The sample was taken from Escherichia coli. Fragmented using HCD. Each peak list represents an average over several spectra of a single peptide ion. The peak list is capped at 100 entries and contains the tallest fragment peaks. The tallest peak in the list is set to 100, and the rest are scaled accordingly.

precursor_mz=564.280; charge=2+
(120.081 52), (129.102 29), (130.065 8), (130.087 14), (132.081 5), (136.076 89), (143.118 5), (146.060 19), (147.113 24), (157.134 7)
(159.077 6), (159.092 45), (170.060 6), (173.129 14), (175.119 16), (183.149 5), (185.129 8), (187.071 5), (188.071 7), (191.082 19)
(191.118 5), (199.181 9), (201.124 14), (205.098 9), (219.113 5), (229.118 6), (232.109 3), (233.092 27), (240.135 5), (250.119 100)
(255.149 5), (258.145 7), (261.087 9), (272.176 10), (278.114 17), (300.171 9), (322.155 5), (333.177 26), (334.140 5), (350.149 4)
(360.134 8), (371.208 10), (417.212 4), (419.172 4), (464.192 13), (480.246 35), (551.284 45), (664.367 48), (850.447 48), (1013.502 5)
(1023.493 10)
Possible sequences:
- NYWLAFGEK: very strong
Mods: none
Elemental formula: C55H74N12O14
Share of listed intensity explained: 78%
Bond coverage: 7 of 8
Species: Escherichia coli
Residues the ladder does not order: G7-E8
Fragment matches: 250.119 [a2] | 136.076 [imm. Y] | 120.081 [imm. F] | 664.367 [y6] | 850.447 [y7] | 551.284 [y5] | 159.092 [imm. W] | 480.246 [y4] | 129.102 [y1-H2O] | 333.177 [y3] | 147.113 [y1] | 278.114 [b2] | 130.087 [y1-NH3] | 464.192 [b3] | 371.208 [internal WLA] | 272.176 [internal WL-CO] | 300.171 [internal WL] | 261.087 [b2-NH3] | 205.098 [internal FG] | 185.129 [internal LA] | 258.145 [y2-H2O] | 157.134 [internal LA-CO] | 159.077 [internal GE-CO] | 334.140 [internal FGE] | 219.113 [internal AF] | 1013.502 [y8] | 187.071 [internal GE] | 191.118 [internal AF-CO] | 322.155 [internal YW-CO] | 417.212 [y7-NH3^2+] | 350.149 [internal YW]